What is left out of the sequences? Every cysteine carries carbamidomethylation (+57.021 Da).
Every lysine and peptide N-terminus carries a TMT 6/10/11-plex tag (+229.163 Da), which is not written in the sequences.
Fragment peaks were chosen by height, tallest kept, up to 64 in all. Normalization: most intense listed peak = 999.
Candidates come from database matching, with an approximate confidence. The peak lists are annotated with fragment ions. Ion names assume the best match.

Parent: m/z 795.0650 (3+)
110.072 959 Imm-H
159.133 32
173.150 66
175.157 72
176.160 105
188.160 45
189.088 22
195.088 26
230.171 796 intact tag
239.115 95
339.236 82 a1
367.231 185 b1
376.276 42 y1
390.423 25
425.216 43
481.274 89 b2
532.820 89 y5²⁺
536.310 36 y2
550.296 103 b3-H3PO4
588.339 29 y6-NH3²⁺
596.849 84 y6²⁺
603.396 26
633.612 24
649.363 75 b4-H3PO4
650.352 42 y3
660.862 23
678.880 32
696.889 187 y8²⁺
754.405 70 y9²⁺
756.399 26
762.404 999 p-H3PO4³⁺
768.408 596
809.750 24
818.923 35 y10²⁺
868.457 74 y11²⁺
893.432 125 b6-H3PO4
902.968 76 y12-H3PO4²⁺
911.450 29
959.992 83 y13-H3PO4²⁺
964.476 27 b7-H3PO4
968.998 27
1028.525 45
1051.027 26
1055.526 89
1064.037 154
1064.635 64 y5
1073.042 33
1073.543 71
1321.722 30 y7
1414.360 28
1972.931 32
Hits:
  HNS[+79.9663]VEDAEQGKNCK - near certain, 99%
Modifications: phosphorylation on S3 | Chemical formula: C87[13C]12H163N25[15N]3O35PS | Calculated monoisotopic mass: 2382.1608 Da | Precursor error: +5.2 ppm | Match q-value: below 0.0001 | From protein: BTB/POZ domain-containing protein KCTD4 (Kctd4, Q9D7X1) | Location: 18-31 | Taxon: Mus musculus

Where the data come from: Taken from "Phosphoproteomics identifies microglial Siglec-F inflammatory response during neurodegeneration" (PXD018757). Source organism: Mus musculus. Enzyme used for proteolysis: trypsin. Fragmentation by HCD.